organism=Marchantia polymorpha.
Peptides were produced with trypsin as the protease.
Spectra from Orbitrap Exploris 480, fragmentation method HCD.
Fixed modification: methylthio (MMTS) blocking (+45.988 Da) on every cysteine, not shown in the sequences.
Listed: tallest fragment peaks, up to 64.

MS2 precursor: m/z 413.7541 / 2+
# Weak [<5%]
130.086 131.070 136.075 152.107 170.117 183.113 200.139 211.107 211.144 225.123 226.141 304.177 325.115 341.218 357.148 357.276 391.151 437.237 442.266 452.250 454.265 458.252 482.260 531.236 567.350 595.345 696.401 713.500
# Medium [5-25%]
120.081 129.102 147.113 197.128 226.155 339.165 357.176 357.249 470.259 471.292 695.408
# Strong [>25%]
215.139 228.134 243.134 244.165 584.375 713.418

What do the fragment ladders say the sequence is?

Neutral precursor mass: 825.494 Da, from m/z 413.7541 at charge 2+.

The y series is read from the C-terminus and starts from water plus a proton (19.018):
y1 147.113: +128.095 = K
y2 244.165: +97.052 = P
y3 357.249: +113.084 = L/I
y4 471.292: +114.043 = N
y5 584.375: +113.083 = L/I
y6 713.418: +129.043 = E
From the final y ion to the full peptide (MH+): 113.08 = L/I

b-ion series, N-terminus onward, starting at 1.007 (a proton):
b2 243.134: +242.127 = a gap, perhaps E + L/I, or K + N
b4 470.259: +227.125 = a gap, perhaps A + R, or L/I + N, or Q + V
Step from the final b ion to the whole peptide (MH+ - H2O): 338.23 = a stretch that the mass alone does not identify

Peptide: LELNLPK | calculated mass: 825.496 Da. Note that the steps do not separate L from I.

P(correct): 99%
Fragment assignments: y1-H2O = 129.102, y1-NH3 = 130.086, y1 = 147.113, int LN-CO = 200.139, int LP = 211.144, a2 = 215.139, b2-H2O = 225.123, y2-H2O = 226.155, int LN = 228.134, b2 = 243.134, y2 = 244.165, int ELN-H2O = 339.165, int LNL = 341.218, int ELN = 357.176, y3 = 357.249, a4 = 442.266, b4-H2O = 452.250, y4-NH3 = 454.265, b4 = 470.259, y4 = 471.292, y5-NH3 = 567.350, y5 = 584.375, y6-H2O = 695.408, y6 = 713.418